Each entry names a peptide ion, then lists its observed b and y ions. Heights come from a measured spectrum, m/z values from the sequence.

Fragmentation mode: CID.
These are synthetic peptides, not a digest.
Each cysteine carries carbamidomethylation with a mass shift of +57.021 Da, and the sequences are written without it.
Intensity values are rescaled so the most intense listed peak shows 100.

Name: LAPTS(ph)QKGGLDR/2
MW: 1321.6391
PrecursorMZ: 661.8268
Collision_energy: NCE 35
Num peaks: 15
290.146 1 y2
383.229 1 b4
432.205 2 b8++
460.251 1 y4
470.716 2 y8++
517.273 8 y5
521.240 55 y9++
569.766 100 y10++
605.285 9 y11++
645.368 3 y6
773.426 5 y7
806.381 3 b7
940.425 2 y8
1138.525 2 y10
1148.535 4 b11

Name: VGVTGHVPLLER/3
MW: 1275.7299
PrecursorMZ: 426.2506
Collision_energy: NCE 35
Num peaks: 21
157.097 11 b2
256.166 7 b3
276.150 3 b6++
304.162 2 y2
314.195 40 y5++
325.685 25 b7++
357.213 4 b4
363.729 5 y6++
374.211 22 b8++
417.246 11 y3
432.259 2 y7++
460.769 16 y8++
511.293 58 y9++
530.330 3 y4
551.294 13 b6
551.816 5 b11++
560.827 62 y10++
589.338 100 y11++
627.382 36 y5
650.362 14 b7
726.451 2 y6

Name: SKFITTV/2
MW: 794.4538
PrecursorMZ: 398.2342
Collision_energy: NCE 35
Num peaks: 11
118.086 6 y1
216.134 36 b2
219.134 18 y2
320.182 75 y3
339.695 14 b6++
363.203 4 b3
433.266 3 y4
476.287 100 b4
577.334 22 b5
580.334 58 y5
678.382 48 b6

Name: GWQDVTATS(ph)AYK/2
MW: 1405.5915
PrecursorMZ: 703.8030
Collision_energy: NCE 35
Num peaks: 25
244.108 11 b2
310.176 3 y2
360.652 11 y6++
372.167 5 b3
381.213 5 y3
411.176 2 y7++
460.710 1 y8++
487.194 9 b4
518.223 4 y9++
548.212 12 y4
582.253 20 y10++
586.262 31 b5
649.259 16 y5
675.292 55 y11++
687.310 21 b6
720.296 18 y6
758.347 5 b7
821.344 100 y7
859.394 8 b8
920.412 8 y8
1026.393 1 b9
1035.439 21 y9
1097.430 1 b10
1163.498 5 y10
1260.493 6 b11

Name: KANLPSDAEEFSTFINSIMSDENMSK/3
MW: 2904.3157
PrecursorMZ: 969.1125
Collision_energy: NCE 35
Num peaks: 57
314.182 1 b3
365.185 5 y3
427.266 8 b4
463.733 1 b9++
471.189 2 y8++
479.228 8 y4
524.319 2 b5
527.731 2 y9++
528.254 1 b10++
571.247 2 y10++
601.788 5 b11++
608.271 9 y5
611.351 3 b6
628.268 5 y11++
645.304 3 b12++
684.810 3 y12++
723.298 22 y6
726.378 5 b7
758.345 7 y13++
769.362 10 b14++
797.415 5 b8
808.868 7 y14++
810.330 48 y7
825.904 26 b15++
852.384 8 y15++
882.926 12 b16++
925.919 8 y16++
926.458 39 b9
941.370 100 y8
982.984 6 b18++
990.440 5 y17++
1048.504 36 b19++
1054.454 17 y9
1055.500 19 b10
1090.480 3 y19++
1092.020 27 b20++
1141.486 16 y10
1147.993 6 y20++
1149.533 17 b21++
1191.509 7 y21++
1202.569 10 b11
1214.055 12 b22++
1240.036 15 y22++
1255.529 22 y11
1271.076 11 b23++
1289.601 8 b12
1296.578 3 y23++
1336.596 43 b24++
1353.599 5 y24++
1368.613 10 y12
1380.112 7 b25++
1389.118 3 y25++
1390.649 8 b13
1515.682 2 y13
1537.717 3 b14
1650.801 2 b15
1764.844 1 b16

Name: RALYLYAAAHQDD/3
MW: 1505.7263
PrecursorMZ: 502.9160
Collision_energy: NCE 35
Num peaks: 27
171.118 1 b3++
249.072 6 y2
257.598 7 y4++
309.192 2 b5++
328.635 22 y6++
341.230 7 b3
364.154 20 y7++
377.130 8 y3
390.724 22 b6++
426.242 89 b7++
445.686 100 y8++
461.761 35 b8++
497.279 4 b9++
514.189 6 y4
565.809 13 b10++
583.759 2 y10++
585.226 36 y5
617.377 42 b5
629.838 25 b11++
640.301 8 y11++
656.263 33 y6
675.820 10 y12++
687.352 80 b12++
727.301 27 y7
780.440 19 b6
851.477 8 b7
890.364 8 y8

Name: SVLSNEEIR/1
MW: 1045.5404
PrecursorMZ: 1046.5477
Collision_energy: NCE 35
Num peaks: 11
300.192 3 b3
387.224 7 b4
417.246 84 y3
546.288 39 y4
630.309 39 b6
660.331 45 y5
747.363 100 y6
759.352 55 b7
860.447 55 y7
872.436 31 b8
959.516 23 y8

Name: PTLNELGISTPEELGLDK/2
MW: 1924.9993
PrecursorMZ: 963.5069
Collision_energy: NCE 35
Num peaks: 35
312.192 3 b3
375.224 2 y3
426.235 7 b4
432.245 7 y4
501.261 13 y9++
544.777 3 y10++
545.329 6 y5
555.277 16 b5
629.830 2 y12++
668.361 16 b6
674.372 7 y6
686.372 3 y13++
725.383 6 b7
803.415 64 y7
807.915 5 y15++
838.467 27 b8
864.457 8 y16++
900.467 69 y8
914.981 14 y17++
925.499 27 b9
1001.515 49 y9
1026.547 4 b10
1088.547 100 y10
1123.599 3 b11
1201.631 18 y11
1252.642 5 b12
1258.652 98 y12
1371.737 29 y13
1381.685 2 b13
1494.769 12 b14
1500.779 7 y14
1551.790 3 b15
1614.822 7 y15
1664.874 3 b16
1779.901 5 b17

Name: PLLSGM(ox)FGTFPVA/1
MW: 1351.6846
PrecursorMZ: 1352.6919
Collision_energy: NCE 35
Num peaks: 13
615.317 5 b6
738.382 3 y7
762.385 10 b7
819.407 10 b8
885.417 3 y8
920.455 16 b9
942.439 3 y9
1029.471 3 y10
1067.523 100 b10
1142.555 5 y11
1164.576 2 b11
1255.639 2 y12
1263.644 76 b12

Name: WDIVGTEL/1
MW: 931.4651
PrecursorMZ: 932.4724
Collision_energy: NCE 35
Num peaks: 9
302.114 9 b2
415.198 21 b3
419.214 3 y4
514.266 31 b4
518.282 24 y5
571.287 10 b5
631.366 12 y6
672.335 19 b6
801.378 100 b7

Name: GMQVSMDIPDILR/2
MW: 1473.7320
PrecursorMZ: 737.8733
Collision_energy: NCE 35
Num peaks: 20
288.203 6 y2
317.128 7 b3
401.287 2 y3
416.196 8 b4
503.228 6 b5
516.314 2 y4
613.367 100 y5
634.269 13 b6
643.842 12 y11++
709.363 5 y12++
726.451 14 y6
749.296 5 b7
841.478 33 y7
862.380 58 b8
959.432 1 b9
972.518 20 y8
1059.550 36 y9
1158.619 9 y10
1187.543 8 b11
1300.628 4 b12

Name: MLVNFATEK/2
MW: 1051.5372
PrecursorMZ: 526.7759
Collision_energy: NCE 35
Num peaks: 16
245.132 50 b2
276.155 2 y2
344.200 16 b3
377.203 13 y3
404.714 6 y7++
448.240 12 y4
458.243 5 b4
461.256 5 y8++
595.309 16 y5
605.312 5 b5
676.349 6 b6
709.352 64 y6
777.396 1 b7
808.420 100 y7
906.439 2 b8
921.504 25 y8